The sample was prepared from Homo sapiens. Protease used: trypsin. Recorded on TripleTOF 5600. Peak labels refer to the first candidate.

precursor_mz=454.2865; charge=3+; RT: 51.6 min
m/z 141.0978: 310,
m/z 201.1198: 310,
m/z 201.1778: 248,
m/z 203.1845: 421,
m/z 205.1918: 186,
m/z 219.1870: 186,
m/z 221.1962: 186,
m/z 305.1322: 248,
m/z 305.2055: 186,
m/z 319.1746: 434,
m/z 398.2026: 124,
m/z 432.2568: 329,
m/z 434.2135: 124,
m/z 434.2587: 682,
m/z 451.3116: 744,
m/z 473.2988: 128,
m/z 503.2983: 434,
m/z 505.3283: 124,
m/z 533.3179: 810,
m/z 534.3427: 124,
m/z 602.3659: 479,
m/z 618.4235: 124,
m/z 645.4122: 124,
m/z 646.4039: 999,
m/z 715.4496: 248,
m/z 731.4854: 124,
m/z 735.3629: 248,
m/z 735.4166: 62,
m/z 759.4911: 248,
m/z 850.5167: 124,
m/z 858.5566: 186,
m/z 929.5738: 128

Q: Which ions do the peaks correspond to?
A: y3 = 319.1746, y4 = 432.2568, y5 = 503.2983, y6 = 602.3659, y7 = 715.4496, b1 = 434.2587, b2 = 533.3179, b3 = 646.4039, b4 = 759.4911, b5 = 858.5566, a2 = 505.3283, a3 = 618.4235

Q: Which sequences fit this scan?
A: (itraq8)-EVLLVALGSR 0.99

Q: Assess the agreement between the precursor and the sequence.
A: That is an error of -1.2 ppm, since the calculated m/z is 454.2870.

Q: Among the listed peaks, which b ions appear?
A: b1, b2, b3, b4 and b5.